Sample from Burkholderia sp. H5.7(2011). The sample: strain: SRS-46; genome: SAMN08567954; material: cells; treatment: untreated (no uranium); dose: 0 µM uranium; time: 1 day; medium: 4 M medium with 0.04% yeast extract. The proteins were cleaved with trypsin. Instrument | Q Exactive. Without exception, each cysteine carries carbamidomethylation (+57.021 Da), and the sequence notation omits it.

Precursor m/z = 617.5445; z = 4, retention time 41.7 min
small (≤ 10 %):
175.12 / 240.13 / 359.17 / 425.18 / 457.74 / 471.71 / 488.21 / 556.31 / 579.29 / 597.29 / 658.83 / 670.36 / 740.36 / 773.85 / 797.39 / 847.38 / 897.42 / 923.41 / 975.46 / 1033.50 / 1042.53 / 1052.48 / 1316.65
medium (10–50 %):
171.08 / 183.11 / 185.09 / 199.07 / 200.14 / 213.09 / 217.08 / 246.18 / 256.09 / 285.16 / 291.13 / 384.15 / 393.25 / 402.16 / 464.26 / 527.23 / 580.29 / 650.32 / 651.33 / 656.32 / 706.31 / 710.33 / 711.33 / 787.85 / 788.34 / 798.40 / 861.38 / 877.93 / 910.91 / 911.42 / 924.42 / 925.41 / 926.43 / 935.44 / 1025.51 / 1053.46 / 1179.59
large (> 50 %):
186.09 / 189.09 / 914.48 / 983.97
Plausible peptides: unassigned